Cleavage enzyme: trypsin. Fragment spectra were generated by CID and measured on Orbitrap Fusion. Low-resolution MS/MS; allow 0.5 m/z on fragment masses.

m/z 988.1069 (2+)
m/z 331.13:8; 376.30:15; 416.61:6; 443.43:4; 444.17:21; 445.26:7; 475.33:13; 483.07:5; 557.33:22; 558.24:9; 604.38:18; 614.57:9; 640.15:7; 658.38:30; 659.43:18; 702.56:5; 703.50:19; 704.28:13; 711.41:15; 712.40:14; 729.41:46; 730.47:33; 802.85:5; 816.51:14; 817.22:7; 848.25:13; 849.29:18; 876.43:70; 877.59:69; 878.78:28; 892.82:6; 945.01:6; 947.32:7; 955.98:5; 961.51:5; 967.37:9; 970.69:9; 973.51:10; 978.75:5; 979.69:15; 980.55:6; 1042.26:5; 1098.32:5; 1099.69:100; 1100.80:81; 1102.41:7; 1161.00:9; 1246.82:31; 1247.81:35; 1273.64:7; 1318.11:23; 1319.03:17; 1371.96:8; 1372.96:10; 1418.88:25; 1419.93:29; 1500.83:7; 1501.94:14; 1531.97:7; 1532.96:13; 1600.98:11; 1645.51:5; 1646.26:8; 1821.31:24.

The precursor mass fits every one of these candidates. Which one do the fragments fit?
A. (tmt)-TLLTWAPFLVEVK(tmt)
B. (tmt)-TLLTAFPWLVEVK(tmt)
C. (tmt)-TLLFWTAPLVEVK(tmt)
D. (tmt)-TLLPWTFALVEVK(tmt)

B = (tmt)-TLLTAFPWLVEVK(tmt).

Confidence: very high
Peak annotations: b1 (331.13), y1 (376.30), b2 (444.17), b2 isotope (445.26), y2 (475.33), b3 (557.33), b3 isotope (558.24), y3 (604.38), b4 (658.38), y4 (703.50), b5-H2O (711.41), b5 (729.41), y5 (816.51), b6 (876.43), b7 (973.51), y7 (1099.69), y7 isotope (1100.80), y8 (1246.82), b10 (1371.96), y10 (1418.88), b11 (1500.83), y11 (1531.97)